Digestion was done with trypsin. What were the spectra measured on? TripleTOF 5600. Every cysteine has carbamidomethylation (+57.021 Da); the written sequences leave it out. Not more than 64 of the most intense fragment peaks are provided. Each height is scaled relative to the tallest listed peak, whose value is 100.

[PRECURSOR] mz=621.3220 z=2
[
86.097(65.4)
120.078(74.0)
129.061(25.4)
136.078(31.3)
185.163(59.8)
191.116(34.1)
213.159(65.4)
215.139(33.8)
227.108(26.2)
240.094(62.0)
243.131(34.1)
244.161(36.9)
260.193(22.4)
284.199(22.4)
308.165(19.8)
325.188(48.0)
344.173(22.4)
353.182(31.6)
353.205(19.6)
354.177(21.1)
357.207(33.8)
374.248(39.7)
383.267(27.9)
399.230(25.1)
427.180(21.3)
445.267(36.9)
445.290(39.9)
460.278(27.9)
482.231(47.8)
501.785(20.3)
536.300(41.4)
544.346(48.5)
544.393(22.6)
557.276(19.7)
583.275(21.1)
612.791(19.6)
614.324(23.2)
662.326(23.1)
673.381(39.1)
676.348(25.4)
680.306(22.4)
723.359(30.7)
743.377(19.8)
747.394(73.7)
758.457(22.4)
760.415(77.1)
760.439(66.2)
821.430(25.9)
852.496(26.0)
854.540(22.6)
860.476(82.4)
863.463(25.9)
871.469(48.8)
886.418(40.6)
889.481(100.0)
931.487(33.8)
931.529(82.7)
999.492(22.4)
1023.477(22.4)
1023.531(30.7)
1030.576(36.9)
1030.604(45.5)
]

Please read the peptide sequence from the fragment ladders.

Precursor: m/z 621.3220; charge: 2+; neutral mass: 1240.629 Da.

Starting from water plus a proton (19.018), the y series reads from the C-terminus:
y2 260.193: +241.175 = a gap that may be K + L/I (this step gives no order)
y3 374.248: +114.055 = N
y4 445.267: +71.019 = A
y5 544.346: +99.079 = V
y6 673.381: +129.035 = E
y7 760.415: +87.034 = S
The last y ion falls 481.22 short of MH+, which corresponds to a stretch of undetermined residues

From the N-terminus, the b series, with one proton (1.007) as its origin:
b ion 240.094: +239.087 = a stretch of undetermined residues
b ion 353.182: +113.088 = L/I
b ion 482.231: +129.049 = E

That gives [239.087 Da]LESEVAN[241.175 Da]; these steps do not settle the rest. I and L are not distinguished.

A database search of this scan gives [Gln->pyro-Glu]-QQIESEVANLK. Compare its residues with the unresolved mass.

[Gln->pyro-Glu]-QQ weighs 239.091, for the gap of 239.087.
LK weighs 241.179, for the gap of 241.175.
Peptide mass: 1240.630 Da (calculated).

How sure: high
Labelled peaks: {"y2": 260.19, "y3": 374.25, "y4": 445.27, "y5": 544.35, "y6": 673.38, "y7": 760.42, "y8": 889.48, "y9++": 501.79, "b2": 240.09, "b3": 353.18, "b4": 482.23, "y3-NH3": 357.21, "y7-NH3": 743.38, "y8-H2O": 871.47, "y10-NH3++": 557.28, "b6-H2O": 680.31, "a3": 325.19, "parent-NH3++": 612.79, "imm(L/I)": 86.10}